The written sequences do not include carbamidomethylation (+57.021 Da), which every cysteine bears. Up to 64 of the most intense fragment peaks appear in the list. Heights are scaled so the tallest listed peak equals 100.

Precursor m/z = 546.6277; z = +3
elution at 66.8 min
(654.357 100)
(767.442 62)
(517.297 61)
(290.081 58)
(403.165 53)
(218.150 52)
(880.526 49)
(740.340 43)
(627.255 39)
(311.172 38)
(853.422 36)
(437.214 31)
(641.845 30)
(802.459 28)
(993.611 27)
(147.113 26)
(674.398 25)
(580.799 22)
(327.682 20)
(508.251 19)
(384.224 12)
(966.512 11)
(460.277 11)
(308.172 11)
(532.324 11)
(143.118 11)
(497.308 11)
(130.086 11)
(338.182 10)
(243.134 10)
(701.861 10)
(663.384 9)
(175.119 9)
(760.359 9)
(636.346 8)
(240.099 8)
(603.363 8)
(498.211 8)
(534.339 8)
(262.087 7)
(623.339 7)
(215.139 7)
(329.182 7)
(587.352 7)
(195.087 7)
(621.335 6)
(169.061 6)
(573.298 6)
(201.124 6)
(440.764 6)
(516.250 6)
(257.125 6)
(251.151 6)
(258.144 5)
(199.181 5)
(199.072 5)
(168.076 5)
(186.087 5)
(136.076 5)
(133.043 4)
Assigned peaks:
- 147.113: y1 +K
- 218.150: y2 +A
- 460.277: y4 +LE
- 517.297: y5 +G
- 654.357: y6 +H
- 327.682: y6(2+)
- 767.442: y7 +I
- 384.224: y7(2+)
- 880.526: y8 +L
- 440.764: y8(2+)
- 993.611: y9 +L
- 497.308: y9(2+)
- 641.845: y11(2+) +CE
- 186.087: b2 +QG
- 257.125: b3 +A
- 130.086: y1-NH3
- 201.124: y2-NH3
- 329.182: y3-H2O
- 636.346: y6-H2O
- 168.076: b2-H2O
- 169.061: b2-NH3
- 240.099: b3-NH3
- 338.182: b4-H2O
- 498.211: b5-H2O
- 627.255: b6-H2O
- 740.340: b7-H2O
- 853.422: b8-H2O
- 966.512: b9-H2O
- 580.799: b11-H2O(2+)
- 701.861: b13-H2O(2+)
- 195.087: internal HG
- 215.139: internal EL-CO
- 243.134: internal EL
- 251.151: internal IH
- 262.087: internal CE-CO
- 290.081: internal CE
- 308.172: internal IHG
- 403.165: internal CEL
- 437.214: internal HGLE
- 516.250: internal CELL
- 133.043: imm(C(cam))
Assignment: QGAVCELLIHGLEAK
Probability correct: 99%
Molecular formula: C71H120N20O22S | Mass error: +0.4 ppm | Explained intensity: 80% | Cleavages seen: 11 of 14 | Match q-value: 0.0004 | From protein: Obscurin (Obscn, A2AAJ9) | Taxon: Mus musculus

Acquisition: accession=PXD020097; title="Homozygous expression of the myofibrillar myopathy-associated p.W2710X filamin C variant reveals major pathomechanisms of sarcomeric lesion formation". Sample: Mus musculus. The sample: material: soleus muscle fiber sarcoplasm, laser-microdissected; extract: tryptic digest. The peptides result from digestion with trypsin. These spectra were measured on Q Exactive.